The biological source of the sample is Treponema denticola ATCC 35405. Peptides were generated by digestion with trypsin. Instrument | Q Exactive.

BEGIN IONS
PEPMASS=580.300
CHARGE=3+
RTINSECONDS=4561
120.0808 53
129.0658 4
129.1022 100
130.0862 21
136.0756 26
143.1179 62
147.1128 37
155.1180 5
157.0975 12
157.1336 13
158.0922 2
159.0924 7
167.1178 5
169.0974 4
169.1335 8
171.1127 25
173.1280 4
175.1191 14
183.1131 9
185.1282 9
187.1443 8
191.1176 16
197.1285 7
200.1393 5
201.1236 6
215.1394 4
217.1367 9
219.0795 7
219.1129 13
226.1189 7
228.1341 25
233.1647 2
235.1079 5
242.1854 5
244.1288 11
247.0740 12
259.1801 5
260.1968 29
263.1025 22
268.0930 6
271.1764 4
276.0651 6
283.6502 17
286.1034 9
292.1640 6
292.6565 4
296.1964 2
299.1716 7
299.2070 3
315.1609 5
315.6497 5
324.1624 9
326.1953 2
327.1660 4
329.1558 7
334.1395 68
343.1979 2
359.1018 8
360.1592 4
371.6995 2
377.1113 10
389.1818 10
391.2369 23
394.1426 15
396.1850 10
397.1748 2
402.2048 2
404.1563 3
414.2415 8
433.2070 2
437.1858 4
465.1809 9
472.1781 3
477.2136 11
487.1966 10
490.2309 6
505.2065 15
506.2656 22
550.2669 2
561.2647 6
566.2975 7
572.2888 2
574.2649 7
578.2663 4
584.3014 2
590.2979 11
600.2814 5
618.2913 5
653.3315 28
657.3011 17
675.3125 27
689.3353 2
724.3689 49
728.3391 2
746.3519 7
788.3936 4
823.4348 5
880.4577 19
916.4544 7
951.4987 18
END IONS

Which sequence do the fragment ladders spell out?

A neutral mass of 1737.878 Da follows from the precursor at m/z 580.300 with charge 3+.

Beginning at water plus a proton (19.018), read the y ions from the C-terminus:
y1 147.1128: +128.0950 = K
y2 260.1968: +113.0840 = L/I
y3 391.2369: +131.0401 = M
y4 506.2656: +115.0287 = D
y5 653.3315: +147.0659 = F
y6 724.3689: +71.0374 = A
y7 823.4348: +99.0659 = V
y8 880.4577: +57.0229 = G
y9 951.4987: +71.0410 = A
Gap from the last y ion to MH+: 787.39 = a stretch that the mass alone does not identify

The b ions, taken from the N-terminus, build up from a proton (1.007):
b2 171.1127: +170.1054 = possibly A + V, or G + L/I (order not shown)
b3 299.2070: +128.0943 = K
b5 574.2649: +275.0579 = possibly C(+57.02) + D (order not shown)
b6 675.3125: +101.0476 = T
b7 788.3936: +113.0811 = L/I
b? 916.4544: +128.0608 = possibly Q, or A + G (order not shown)

Putting the steps together: {170.1054}K{275.0579}TLAGVAFDMLK. This is not a full sequence. Read L as L or I.

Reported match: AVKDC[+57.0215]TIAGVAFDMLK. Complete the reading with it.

Gap 170.1054 -> AV (170.106)
Gap 275.0579 -> DC[+57.0215] (275.058)
The peptide's calculated mass is 1737.879 Da.

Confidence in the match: 99%
Matched peaks: 147.1128 [y1 +K]; 260.1968 [y2 +L]; 391.2369 [y3 +M]; 506.2656 [y4 +D]; 653.3315 [y5 +F]; 327.1660 [y5++]; 724.3689 [y6 +A]; 823.4348 [y7 +V]; 880.4577 [y8 +G]; 951.4987 [y9 +A]; 171.1127 [b2 +AV]; 299.2070 [b3 +K]; 574.2649 [b5 +DC[+57.0215]]; 675.3125 [b6 +T]; 788.3936 [b7 +I]; 916.4544 [b9 +AG]; 129.1022 [y1-H2O]; 130.0862 [y1-NH3]; 242.1854 [y2-H2O]; 657.3011 [b6-H2O]; 329.1558 [b6-H2O++]; 143.1179 [a2]; 228.1341 [internal AGV]; 299.1716 [internal AGVA]; 334.1395 [internal AFD]; 343.1979 [internal VKD]; 359.1018 [internal DC[+57.0215]T-H2O]; 360.1592 [internal DML]; 377.1113 [internal DC[+57.0215]T]; 394.1426 [internal FDM]; 404.1563 [internal KDC[+57.0215]]; 433.2070 [internal VAFD]; 465.1809 [internal AFDM]; 505.2065 [internal KDC[+57.0215]T]; 120.0808 [immonium F]